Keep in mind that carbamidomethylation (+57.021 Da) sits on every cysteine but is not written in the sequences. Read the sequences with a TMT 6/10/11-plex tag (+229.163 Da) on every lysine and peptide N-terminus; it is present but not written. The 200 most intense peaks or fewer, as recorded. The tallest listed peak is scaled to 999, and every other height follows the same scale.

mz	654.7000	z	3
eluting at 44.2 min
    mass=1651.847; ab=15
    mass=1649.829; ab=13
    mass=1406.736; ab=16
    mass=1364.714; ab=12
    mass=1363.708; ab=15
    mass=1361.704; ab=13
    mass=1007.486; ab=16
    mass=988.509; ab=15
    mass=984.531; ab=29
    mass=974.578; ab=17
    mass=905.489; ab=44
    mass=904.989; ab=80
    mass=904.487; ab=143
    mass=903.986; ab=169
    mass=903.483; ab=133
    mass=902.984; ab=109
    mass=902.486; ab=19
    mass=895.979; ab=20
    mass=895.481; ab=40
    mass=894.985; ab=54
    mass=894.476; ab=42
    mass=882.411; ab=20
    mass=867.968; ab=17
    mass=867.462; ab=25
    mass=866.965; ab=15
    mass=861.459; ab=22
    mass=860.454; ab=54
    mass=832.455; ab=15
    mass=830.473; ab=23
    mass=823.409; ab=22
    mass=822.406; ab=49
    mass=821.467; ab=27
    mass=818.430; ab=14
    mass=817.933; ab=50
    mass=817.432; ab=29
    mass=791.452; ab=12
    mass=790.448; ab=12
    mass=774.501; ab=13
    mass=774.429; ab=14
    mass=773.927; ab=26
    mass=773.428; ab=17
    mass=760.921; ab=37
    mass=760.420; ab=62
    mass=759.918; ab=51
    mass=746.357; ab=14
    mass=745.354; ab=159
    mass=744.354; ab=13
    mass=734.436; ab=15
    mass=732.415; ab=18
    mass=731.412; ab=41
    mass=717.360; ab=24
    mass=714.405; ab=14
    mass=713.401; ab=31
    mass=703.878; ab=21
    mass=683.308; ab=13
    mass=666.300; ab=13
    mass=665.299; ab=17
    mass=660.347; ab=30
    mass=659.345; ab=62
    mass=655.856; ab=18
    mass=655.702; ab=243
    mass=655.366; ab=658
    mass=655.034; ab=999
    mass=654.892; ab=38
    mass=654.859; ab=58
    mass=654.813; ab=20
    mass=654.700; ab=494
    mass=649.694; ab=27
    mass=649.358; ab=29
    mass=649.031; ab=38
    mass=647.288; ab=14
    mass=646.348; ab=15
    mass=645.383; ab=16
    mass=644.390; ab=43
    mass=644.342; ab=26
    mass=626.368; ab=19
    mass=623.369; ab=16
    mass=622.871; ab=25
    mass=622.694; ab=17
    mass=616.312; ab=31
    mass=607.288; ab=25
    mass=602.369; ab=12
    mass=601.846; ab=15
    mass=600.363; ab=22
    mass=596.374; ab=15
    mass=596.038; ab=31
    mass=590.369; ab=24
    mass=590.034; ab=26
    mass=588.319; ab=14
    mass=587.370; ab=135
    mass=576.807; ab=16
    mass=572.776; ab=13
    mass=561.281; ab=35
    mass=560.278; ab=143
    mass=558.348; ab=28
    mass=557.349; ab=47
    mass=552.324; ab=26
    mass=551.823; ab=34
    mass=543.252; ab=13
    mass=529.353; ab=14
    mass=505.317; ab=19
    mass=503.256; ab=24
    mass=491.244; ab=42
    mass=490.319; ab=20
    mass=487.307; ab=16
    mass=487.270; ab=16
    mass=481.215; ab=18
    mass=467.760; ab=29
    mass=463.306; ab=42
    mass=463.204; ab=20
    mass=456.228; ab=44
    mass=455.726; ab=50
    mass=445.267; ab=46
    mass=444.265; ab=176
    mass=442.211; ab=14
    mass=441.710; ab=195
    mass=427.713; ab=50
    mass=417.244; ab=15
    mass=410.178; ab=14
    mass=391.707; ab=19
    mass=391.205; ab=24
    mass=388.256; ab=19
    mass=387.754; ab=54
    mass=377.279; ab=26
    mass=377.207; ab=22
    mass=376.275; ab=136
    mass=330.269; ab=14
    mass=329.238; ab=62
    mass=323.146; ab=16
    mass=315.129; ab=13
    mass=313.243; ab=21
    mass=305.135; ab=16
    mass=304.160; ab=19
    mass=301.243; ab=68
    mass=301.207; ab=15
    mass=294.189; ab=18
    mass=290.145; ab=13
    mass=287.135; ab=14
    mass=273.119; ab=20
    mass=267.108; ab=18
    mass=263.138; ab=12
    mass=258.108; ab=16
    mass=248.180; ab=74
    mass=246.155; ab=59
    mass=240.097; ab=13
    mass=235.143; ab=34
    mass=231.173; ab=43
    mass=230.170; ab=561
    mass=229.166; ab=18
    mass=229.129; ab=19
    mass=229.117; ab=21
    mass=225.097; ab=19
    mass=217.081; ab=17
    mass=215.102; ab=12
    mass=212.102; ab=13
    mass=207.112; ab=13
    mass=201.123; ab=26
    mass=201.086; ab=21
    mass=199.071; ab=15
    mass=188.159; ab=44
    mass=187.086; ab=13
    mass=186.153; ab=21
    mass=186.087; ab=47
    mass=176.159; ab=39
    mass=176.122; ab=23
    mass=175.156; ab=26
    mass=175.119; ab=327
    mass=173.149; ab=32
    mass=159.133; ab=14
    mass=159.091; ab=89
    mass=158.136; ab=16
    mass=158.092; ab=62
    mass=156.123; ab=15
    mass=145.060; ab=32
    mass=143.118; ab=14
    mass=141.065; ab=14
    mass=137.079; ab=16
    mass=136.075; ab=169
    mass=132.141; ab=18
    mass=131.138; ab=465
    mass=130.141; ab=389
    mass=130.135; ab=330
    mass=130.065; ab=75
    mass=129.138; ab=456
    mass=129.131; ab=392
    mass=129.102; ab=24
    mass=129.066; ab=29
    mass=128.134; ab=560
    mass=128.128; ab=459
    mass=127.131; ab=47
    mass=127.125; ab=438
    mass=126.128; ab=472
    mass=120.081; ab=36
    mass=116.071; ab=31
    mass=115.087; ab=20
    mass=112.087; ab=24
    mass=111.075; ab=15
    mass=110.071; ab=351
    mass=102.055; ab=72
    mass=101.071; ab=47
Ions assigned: y(1) +R = 175.119; y(2) +E = 304.160; y(3) +L = 417.244; y(4) +K = 774.501; y(4)++ = 387.754; y(6) +AE = 974.578; y(7)++ +Q = 551.823; y(11)++ = 759.918; y(12)++ +D = 817.432; b(1) +V = 329.238; b(2) +D = 444.265; b(3) +L = 557.349; b(5) +SS = 731.412; b(6) +E = 860.454; b(7) +Q = 988.509; b(10)++ +AEK = 773.428; y(1)-NH3 = 158.092; y(2)-NH3 = 287.135; b(4)-H2O = 626.368; b(5)-H2O = 713.401; a(1) = 301.243; a(3) = 529.353; a(6) = 832.455; p-NH3+++ = 649.031; p+++ = 654.700; int AEK = 558.348; imm. Q = 101.071; imm. E = 102.055; imm. R-NH3 = 112.087; cleaved tag = 230.170; reporter ion = 126.128; reporter ion = 127.125; reporter ion = 127.131; reporter ion = 128.128; reporter ion = 128.134; reporter ion = 129.131; reporter ion = 129.138; reporter ion = 130.135; reporter ion = 130.141; reporter ion = 131.138; reporter ion iso1 = 132.141; y(1) iso1 = 176.122; cleaved tag iso1 = 231.173; y(4)++ iso1 = 388.256; b(2) iso1 = 445.267; y(7)++ iso1 = 552.324; b(5)-H2O iso1 = 714.405; b(5) iso1 = 732.415; y(11)++ iso1 = 760.420; y(11)++ iso2 = 760.921; b(10)++ iso1 = 773.927; b(10)++ iso2 = 774.429; y(12)++ iso1 = 817.933; y(12)++ iso2 = 818.430; b(6) iso1 = 861.459
Putative peptide: VDLSSEQAEKLER
Probability correct: 0.99
Modifications: only the fixed ones
Molecular formula: C78[13C]8H146N20[15N]2O29
Theoretical neutral mass: 1961.0835 Da
Precursor error: -2.7 ppm
Share of listed intensity explained: 50%
Bond coverage: 10 of 12
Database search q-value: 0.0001
Protein: Protein FAM98B (Fam98b, Q80VD1)
Species: Mus musculus
Neutral mass: 1961.078 Da

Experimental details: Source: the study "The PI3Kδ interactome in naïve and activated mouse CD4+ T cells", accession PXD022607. Species sampled: Mus musculus. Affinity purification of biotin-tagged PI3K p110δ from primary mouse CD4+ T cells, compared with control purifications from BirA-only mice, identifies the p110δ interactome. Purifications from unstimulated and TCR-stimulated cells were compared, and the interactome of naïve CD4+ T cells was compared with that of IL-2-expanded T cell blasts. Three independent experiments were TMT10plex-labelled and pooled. Experimental condition: material: CD4+ T cell blasts; extract: streptavidin affinity purification; mixed: p110δ-AviTag vs control pull-down, unstimulated vs TCR-stimulated. The enzyme used for digestion was trypsin. Spectra were acquired by HCD fragmentation; the instrument was Q Exactive Plus.